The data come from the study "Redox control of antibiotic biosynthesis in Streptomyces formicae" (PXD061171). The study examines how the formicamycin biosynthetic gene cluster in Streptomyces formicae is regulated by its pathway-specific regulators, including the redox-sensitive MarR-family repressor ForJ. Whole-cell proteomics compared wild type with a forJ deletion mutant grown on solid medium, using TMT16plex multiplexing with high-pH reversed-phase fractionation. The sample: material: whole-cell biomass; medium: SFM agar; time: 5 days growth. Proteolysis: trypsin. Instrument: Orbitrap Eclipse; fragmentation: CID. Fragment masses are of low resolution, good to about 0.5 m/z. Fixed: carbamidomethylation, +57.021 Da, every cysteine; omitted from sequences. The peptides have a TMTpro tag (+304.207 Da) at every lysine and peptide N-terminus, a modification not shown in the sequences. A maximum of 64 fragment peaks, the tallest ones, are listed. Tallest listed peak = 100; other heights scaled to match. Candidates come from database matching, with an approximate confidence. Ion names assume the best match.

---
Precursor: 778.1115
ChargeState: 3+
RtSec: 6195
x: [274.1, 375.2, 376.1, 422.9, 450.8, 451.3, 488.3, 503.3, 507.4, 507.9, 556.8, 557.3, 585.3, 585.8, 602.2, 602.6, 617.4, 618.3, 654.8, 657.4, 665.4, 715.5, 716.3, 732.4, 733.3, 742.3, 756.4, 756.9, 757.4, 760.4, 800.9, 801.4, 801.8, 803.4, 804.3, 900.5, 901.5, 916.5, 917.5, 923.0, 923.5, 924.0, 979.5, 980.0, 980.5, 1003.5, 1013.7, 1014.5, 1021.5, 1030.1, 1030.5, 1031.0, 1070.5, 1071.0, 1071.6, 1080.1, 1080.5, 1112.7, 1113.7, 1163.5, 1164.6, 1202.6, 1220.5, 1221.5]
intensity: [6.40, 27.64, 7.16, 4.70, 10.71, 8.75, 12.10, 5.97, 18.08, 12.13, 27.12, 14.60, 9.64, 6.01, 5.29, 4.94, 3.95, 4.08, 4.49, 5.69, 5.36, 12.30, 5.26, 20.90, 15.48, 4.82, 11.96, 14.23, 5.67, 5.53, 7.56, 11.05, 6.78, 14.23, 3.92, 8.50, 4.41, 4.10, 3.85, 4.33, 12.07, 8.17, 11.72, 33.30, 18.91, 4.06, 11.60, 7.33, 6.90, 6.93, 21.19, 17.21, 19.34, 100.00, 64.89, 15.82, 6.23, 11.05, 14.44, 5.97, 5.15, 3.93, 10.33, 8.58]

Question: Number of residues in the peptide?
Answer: Number of residues: 20.

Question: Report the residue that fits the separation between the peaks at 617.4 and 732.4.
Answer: The residue mass of aspartate (D) is 115.0, which matches the gap of 115.0.

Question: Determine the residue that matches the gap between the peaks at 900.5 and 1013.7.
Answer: The interval measures 113.2 and matches leucine or isoleucine (L/I), residue mass 113.1.

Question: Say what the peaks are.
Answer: {"y2": 274.1, "y3": 375.2, "y3 iso1": 376.1, "b7++": 450.8, "y4": 488.3, "b2": 503.3, "b8++": 507.4, "b9++": 556.8, "b10++": 585.3, "y5": 617.4, "b11++": 665.4, "b4": 715.5, "b4 iso1": 716.3, "y6": 732.4, "b13-H2O++": 756.4, "b14++ or y16-NH3++": 801.4, "y7": 803.4, "y7 iso1": 804.3, "b7": 900.5, "b7 iso1": 901.5, "y8": 916.5, "b16++": 923.5, "b17++": 980.0, "y9": 1003.5, "b8": 1013.7, "b8 iso1": 1014.5, "b18++": 1030.5, "b19-H2O++": 1071.0, "b19++": 1080.1, "b9": 1112.7, "y10": 1163.5, "y10 iso1": 1164.6, "y11-H2O": 1202.6, "y11": 1220.5, "y11 iso1": 1221.5}

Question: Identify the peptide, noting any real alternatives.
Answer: VVVIGAGIVGCSLADELTVR
Posterior probability: 99%

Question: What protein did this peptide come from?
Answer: Dimethylglycine oxidase (KY5_1140, A0A291Q3R3), residues 10 to 29.